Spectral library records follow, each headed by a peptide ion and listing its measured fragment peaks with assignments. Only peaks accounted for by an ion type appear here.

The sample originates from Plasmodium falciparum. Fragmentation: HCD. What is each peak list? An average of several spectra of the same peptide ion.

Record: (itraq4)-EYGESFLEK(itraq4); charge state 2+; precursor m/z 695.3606
136.08, 1421 (immonium Y)
145.11, 5327 (whole tag)
187.07, 342 (internal GE)
207.11, 272 (internal SF-CO)
235.11, 343 (internal SF)
246.16, 3069 (a1)
256.09, 284 (internal GES-H2O)
274.10, 374 (internal GES)
274.15, 4055 (b1)
291.21, 10000 (y1)
350.13, 285 (internal YGE)
402.25, 1403 (y2-H2O)
409.22, 268 (a2)
420.26, 2659 (y2)
437.22, 784 (b2)
494.24, 837 (b3)
533.34, 1786 (y3)
595.28, 447 (a4)
623.28, 1328 (b4)
680.41, 714 (y4)
692.30, 709 (b5-H2O)
710.31, 904 (b5)
767.44, 1062 (y5)
829.39, 287 (a6)
839.37, 587 (b6-H2O)
857.38, 384 (b6)
896.49, 271 (y6)
953.51, 688 (y7)
1116.57, 596 (y8)
Match probability: 0.99

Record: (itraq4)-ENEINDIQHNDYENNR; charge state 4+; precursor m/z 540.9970
101.07, 510 (immonium Q)
102.06, 1852 (immonium E)
110.07, 2787 (immonium H)
136.08, 4857 (immonium Y)
145.11, 956 (whole tag)
175.12, 1552 (y1)
202.08, 577 (internal ND-CO)
229.09, 542 (internal NN)
230.08, 2032 (internal ND)
252.11, 578 (internal HN)
274.15, 1073 (b1)
289.16, 630 (y2)
343.16, 1101 (internal IND)
367.14, 627 (internal HND)
388.20, 2685 (b2)
403.21, 2082 (y3)
489.24, 2082 (a3)
499.23, 492 (b3-H2O)
517.24, 10000 (b3)
531.23, 1679 (y8++)
532.25, 1857 (y4)
586.25, 1111 (y9-H2O++)
586.75, 1307 (y9-NH3++)
630.32, 1154 (b4)
695.31, 2117 (y5)
709.31, 535 (y11++)
757.82, 565 (y12-NH3++)
766.33, 803 (y12++)
810.34, 1184 (y6)
859.39, 833 (b6)
907.36, 461 (y7-NH3)
924.38, 2860 (y7)
1061.44, 1889 (y8)
1189.50, 501 (y9)
Match probability: 0.99